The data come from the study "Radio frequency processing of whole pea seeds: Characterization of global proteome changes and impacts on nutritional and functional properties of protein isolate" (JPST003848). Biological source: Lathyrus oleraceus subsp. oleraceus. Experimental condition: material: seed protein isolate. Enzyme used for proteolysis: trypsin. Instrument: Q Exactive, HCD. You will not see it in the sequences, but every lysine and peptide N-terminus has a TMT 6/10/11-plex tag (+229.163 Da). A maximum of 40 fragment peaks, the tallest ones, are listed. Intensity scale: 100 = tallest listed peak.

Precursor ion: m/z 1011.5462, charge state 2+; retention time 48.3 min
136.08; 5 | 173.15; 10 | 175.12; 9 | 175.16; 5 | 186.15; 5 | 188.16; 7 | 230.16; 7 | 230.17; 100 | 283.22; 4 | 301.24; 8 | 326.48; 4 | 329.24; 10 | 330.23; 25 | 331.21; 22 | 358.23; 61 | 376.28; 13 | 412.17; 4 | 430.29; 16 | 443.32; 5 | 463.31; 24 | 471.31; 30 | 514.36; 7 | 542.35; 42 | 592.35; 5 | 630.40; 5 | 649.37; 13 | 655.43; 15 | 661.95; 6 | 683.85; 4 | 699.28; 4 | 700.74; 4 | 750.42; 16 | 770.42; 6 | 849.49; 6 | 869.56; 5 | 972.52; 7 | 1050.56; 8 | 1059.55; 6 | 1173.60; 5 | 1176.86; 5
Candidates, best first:
  QLALSDDSNVTGESK: 0.99
PTMs: only the fixed ones | Formula: C79[13C]8H146N20[15N]2O32 | Monoisotopic mass: 2021.0683 Da | Share of listed intensity explained: 71% | Bonds covered: 12 of 14
Fragment annotation: 230.17 cleaved tag | 358.23 b1 | 542.35 b3 | 471.31 b2 | 330.23 a1 | 463.31 y2 | 750.42 y5 | 655.43 b4 | 376.28 y1 | 649.37 y4 | 1050.56 y8 | 514.36 a3 | 972.52 b7 | 849.49 y6 | 1059.55 b8 | 443.32 a2 | 1173.60 b9 | 592.35 y3